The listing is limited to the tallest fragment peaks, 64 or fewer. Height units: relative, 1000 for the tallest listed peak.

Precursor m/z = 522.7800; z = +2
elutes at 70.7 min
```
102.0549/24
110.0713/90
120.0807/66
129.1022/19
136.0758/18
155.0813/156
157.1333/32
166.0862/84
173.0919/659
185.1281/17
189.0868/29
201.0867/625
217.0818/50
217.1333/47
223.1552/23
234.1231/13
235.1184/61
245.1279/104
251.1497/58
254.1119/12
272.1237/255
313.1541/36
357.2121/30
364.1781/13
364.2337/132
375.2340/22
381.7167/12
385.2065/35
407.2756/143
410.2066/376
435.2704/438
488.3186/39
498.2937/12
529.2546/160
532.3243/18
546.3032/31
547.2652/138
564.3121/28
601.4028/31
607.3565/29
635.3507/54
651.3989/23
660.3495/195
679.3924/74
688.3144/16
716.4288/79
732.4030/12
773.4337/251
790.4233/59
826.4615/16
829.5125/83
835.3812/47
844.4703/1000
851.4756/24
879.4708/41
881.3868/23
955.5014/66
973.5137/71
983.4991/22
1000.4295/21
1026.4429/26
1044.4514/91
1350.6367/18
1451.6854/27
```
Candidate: AEALLHPFF (prob. 0.99)
Modifications: none; Molecular formula: C52H73N11O12; Theoretical neutral mass: 1043.5440 Da; Share of listed intensity explained: 81%; Backbone bonds with an ion: 8 of 8; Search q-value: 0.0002; From protein: Dual specificity protein kinase CLK3 (CLK3, P49761); Neutral mass: 1043.545 Da; Stretches of unproven order: none
Annotation: 166.0862 y1, 313.1541 y2, 410.2066 y3, 547.2652 y4, 660.3495 y5, 773.4337 y6, 844.4703 y7, 973.5137 y8, 201.0867 b2, 272.1237 b3, 385.2065 b4, 498.2937 b5, 635.3507 b6, 732.4030 b7, 879.4708 b8, 529.2546 y4-H2O, 955.5014 y8-H2O, 254.1119 b3-H2O, 173.0919 a2, 357.2121 a4, 607.3565 a6, 851.4756 a8, 157.1333 int AL-CO, 185.1281 int AL, 217.1333 int PF-CO, 223.1552 int LH-CO, 235.1184 int HP, 245.1279 int PF, 251.1497 int LH, 364.2337 int LLH, 435.2704 int ALLH, 102.0549 E immonium, 110.0713 H immonium, 120.0807 F immonium
Probable second peptide in the scan: SELDLISRL (2+, m/z 523.30): 217.0818 b2, 375.2340 y3, 488.3186 y4, 601.4028 y5, 716.4288 y6, 829.5125 y7

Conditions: Source organism: Homo sapiens. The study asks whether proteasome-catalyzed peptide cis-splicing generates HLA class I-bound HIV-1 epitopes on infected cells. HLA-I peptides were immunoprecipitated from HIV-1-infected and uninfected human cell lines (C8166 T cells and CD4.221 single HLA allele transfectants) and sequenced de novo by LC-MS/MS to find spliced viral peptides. Conditions of this sample: strain: C8166; material: T cell line cells; treatment: uninfected; extract: HLA class I-bound peptides (W6/32 immunoprecipitation). The peptides were measured without protease digestion. The peptides were measured on Orbitrap Fusion Lumos.